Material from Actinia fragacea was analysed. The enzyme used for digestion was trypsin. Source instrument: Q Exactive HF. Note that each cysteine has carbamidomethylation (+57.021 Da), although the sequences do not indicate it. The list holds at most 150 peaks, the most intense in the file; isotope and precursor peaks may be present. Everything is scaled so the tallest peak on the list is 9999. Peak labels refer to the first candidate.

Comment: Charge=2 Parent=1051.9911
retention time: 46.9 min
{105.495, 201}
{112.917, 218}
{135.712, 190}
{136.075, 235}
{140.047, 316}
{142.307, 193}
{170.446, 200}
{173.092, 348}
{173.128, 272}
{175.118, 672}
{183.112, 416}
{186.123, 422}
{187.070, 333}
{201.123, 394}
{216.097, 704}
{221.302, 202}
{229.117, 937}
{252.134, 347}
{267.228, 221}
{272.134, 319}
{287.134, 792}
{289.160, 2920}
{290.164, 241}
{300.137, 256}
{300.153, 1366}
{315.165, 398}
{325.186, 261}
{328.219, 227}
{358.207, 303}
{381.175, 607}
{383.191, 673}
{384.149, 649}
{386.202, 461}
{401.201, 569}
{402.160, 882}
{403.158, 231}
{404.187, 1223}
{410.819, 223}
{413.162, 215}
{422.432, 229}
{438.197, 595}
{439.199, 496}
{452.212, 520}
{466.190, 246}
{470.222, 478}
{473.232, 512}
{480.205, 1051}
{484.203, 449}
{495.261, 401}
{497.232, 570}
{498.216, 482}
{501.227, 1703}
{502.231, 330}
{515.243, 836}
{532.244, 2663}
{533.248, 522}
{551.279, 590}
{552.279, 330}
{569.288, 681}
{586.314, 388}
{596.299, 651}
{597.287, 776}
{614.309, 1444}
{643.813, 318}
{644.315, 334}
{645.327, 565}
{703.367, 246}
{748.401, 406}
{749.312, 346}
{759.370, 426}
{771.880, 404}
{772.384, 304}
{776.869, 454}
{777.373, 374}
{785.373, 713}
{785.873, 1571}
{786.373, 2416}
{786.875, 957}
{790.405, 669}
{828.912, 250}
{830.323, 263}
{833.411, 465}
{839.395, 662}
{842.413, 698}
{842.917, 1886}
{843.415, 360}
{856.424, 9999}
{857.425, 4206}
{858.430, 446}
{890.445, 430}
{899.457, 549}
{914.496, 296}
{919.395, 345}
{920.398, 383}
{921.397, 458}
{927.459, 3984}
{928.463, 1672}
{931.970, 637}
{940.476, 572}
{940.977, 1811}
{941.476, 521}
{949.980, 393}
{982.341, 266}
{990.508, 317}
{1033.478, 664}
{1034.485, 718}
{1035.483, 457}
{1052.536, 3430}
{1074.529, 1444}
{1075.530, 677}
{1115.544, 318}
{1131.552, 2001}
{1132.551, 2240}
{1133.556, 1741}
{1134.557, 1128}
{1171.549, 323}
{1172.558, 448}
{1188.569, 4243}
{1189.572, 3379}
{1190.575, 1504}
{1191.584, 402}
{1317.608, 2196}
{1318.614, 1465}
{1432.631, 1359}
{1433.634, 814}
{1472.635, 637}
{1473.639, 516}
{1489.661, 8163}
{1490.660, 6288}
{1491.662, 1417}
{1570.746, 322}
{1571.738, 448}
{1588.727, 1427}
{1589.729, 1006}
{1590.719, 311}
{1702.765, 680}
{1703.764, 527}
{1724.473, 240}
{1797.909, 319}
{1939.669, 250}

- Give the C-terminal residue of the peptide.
  R (arginine).

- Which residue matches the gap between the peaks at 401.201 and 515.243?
  Difference 114.042, in line with asparagine (N) (residue mass 114.043).

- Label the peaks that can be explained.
  173.09 [int AT], 175.12 [y1], 187.07 [int DA], 201.12 [a2], 216.10 [int TN], 229.12 [b2], 272.13 [y2-17], 287.13 [int ATN], 289.16 [y2], 290.16 [y2 isotope], 300.15 [b3], 315.17 [int TNV], 325.19 [int PNI], 383.19 [b4-18], 386.20 [int ATNV], 401.20 [b4], 402.16 [int DATN], 404.19 [y3], 497.23 [b5-18], 498.22 [b5-17], 515.24 [b5], 532.24 [y4], 533.25 [y4 isotope], 586.31 [a6], 596.30 [b6-18], 597.29 [b6-17], 614.31 [b6], 645.33 [y5], 759.37 [y6], 839.40 [y7-17], 856.42 [y7], 857.43 [y7 isotope], 858.43 [y7 2nd isotope], 927.46 [y8], 928.46 [y8 isotope], 1074.53 [y9], 1075.53 [y9 isotope], 1131.55 [y10], 1132.55 [y10 isotope], 1133.56 [y10 2nd isotope], 1134.56 [y10 3rd isotope], 1171.55 [y11-17], 1172.56 [y11-17 isotope], 1188.57 [y11], 1189.57 [y11 isotope], 1190.58 [y11 2nd isotope], 1191.58 [y11 3rd isotope], 1317.61 [y12], 1318.61 [y12 isotope], 1432.63 [y13], 1433.63 [y13 isotope], 1472.64 [y14-17], 1473.64 [y14-17 isotope], 1489.66 [y14], 1490.66 [y14 isotope], 1491.66 [y14 2nd isotope], 1571.74 [b16], 1588.73 [y15], 1589.73 [y15 isotope], 1590.72 [y15 2nd isotope], 1702.77 [y16], 1703.76 [y16 isotope]

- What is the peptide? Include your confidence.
  IDATNVGDEGGFAPNIQDNR (very high)

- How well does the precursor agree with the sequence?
  The computed m/z is 1051.9905; the error is therefore +0.6 ppm.

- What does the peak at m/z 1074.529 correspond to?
  The ion observed at m/z 1074.529 is y9. It represents the last 9 residues (FAPNIQDNR), charge 1+.

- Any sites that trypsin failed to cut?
  None.

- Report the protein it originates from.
  Enolase (LOC116297526, A0A6P8I1G4, Actinia tenebrosa), residues 248 to 267.